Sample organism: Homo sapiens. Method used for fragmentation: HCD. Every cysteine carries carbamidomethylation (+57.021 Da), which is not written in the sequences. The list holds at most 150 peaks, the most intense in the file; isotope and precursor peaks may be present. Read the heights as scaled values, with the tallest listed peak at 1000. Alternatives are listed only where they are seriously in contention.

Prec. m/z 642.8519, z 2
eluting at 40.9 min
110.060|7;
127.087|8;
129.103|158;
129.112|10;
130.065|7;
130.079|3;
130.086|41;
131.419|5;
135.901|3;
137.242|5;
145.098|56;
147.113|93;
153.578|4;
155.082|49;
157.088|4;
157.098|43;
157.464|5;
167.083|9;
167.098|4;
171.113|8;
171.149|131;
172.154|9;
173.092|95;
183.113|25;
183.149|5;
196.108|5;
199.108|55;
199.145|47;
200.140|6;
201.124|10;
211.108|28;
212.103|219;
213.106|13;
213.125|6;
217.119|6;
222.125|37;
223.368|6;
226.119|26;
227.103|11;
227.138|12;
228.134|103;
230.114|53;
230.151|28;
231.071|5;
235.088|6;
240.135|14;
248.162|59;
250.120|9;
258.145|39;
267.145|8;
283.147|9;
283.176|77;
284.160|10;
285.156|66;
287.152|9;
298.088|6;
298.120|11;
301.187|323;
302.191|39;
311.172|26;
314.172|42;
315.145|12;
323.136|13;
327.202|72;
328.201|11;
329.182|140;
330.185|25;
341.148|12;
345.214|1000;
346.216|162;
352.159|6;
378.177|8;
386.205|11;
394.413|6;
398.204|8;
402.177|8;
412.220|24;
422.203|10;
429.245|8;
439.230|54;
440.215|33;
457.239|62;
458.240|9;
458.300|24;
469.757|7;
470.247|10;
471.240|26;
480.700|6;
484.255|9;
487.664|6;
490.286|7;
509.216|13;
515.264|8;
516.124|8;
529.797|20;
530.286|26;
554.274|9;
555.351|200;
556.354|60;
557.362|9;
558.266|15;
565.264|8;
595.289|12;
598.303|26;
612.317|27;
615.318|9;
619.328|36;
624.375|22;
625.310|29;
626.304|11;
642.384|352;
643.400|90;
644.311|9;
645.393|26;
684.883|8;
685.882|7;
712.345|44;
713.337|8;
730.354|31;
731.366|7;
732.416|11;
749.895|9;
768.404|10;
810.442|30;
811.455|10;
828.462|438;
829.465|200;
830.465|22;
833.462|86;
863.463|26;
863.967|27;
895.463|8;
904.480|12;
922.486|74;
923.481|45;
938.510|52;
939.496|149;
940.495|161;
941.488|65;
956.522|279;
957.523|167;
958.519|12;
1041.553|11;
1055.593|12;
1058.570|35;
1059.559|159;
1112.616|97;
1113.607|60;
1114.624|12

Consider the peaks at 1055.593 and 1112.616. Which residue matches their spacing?
A residue mass of 57.021, that of glycine (G), matches the observed gap of 57.023.

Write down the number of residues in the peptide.
Number of residues: 12.

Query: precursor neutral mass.
1283.689 Da, found by subtracting 1.00728 from the m/z and multiplying the difference by 2.

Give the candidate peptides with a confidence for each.
ATGVQWSPIPTK, very strong, 99%

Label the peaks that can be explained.
129.10 (y1-H2O), 130.09 (y1-NH3), 145.10 (a2), 147.11 (y1), 155.08 (b2-H2O), 157.10 (GV internal), 171.11 (PT-CO internal), 173.09 (b2), 199.11 (PT internal), 212.10 (b3-H2O), 213.11 (b3-H2O 13C), 230.11 (b3), 230.15 (y2-H2O), 240.14 (TGV-H2O internal), 248.16 (y2), 258.15 (TGV internal), 285.16 (GVQ internal), 287.15 (QW-CO internal), 301.19 (a4), 302.19 (a4 13C), 311.17 (b4-H2O), 315.15 (QW internal), 327.20 (y3-H2O), 329.18 (b4), 330.19 (b4 13C), 345.21 (y3), 346.22 (y3 13C), 386.21 (TGVQ internal), 402.18 (QWS internal), 429.25 (a5), 439.23 (b5-H2O), 440.22 (b5-NH3), 457.24 (b5), 458.24 (b5 13C), 458.30 (y4), 469.76 (y8-H2O++), 470.25 (y8-NH3++), 484.26 (WSPI internal), 555.35 (y5), 556.35 (y5 13C), 557.36 (y5 13C2), 624.38 (y6-H2O), 625.31 (b6-H2O), 712.35 (b7-H2O), 730.35 (b7), 828.46 (y7), 829.47 (y7 13C), 830.47 (y7 13C2), 922.49 (b9-H2O), 938.51 (y8-H2O), 939.50 (y8-NH3), 940.50 (b9), 956.52 (y8), 957.52 (y8 13C), 958.52 (y8 13C2), 1055.59 (y9), 1112.62 (y10)
Another precursor seems to contribute: INPQTLETLEK (2+, m/z 643.35): 228.13 (b2), 490.29 (y4), 619.33 (y5), 732.42 (y6), 833.46 (y7), 1058.57 (y9)